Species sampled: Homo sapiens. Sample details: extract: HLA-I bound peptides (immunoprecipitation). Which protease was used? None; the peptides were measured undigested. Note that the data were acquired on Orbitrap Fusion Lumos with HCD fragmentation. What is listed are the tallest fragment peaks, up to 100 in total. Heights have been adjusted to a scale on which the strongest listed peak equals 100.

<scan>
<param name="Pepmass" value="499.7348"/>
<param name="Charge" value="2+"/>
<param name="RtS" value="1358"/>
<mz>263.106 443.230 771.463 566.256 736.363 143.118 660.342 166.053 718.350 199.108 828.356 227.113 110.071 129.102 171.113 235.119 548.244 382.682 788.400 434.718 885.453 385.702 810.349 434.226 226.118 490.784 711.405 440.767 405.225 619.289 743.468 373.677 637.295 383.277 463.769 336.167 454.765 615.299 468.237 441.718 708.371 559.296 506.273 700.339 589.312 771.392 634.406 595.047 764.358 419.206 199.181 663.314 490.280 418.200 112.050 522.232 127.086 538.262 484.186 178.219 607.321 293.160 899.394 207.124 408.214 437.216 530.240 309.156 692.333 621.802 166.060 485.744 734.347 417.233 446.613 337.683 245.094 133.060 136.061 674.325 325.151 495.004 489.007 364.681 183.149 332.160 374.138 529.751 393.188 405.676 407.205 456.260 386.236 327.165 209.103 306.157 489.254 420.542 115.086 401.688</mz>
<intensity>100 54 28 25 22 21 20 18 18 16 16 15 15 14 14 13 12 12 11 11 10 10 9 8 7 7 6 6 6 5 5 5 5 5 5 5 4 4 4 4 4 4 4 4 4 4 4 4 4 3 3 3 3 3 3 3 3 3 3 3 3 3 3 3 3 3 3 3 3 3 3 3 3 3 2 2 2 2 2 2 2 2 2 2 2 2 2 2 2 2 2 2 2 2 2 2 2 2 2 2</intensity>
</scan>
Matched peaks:
  166.053 y1 +M[+15.9949]
  263.106 y2 +P
  828.356 y7
  899.394 y8 +A
  171.113 b2 +VA
  405.225 b4 +PH
  506.273 b5 +T
  607.321 b6 +T
  736.363 b7 +E
  199.108 y2-CH4SO
  245.094 y2-H2O
  374.138 y3-H2O
  764.358 y7-CH4SO
  810.349 y7-H2O
  405.676 y7-H2O²⁺
  589.312 b6-H2O
  718.350 b7-H2O
  143.118 a2
  708.371 a7
  306.157 int(APH)
  336.167 int(PHT)
  407.205 int(APHT)
  437.216 int(PHTT)
  566.256 int(PHTTE)
  663.314 int(PHTTEP)
  110.071 immonium H
Plausible peptides:
1. VAPHTTEPM[+15.9949]	0.99
PTMs: oxidation on M9; Share of listed intensity explained: 44%; Bond coverage: 7 of 8; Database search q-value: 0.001; Order not shown by the fragments: P3-H4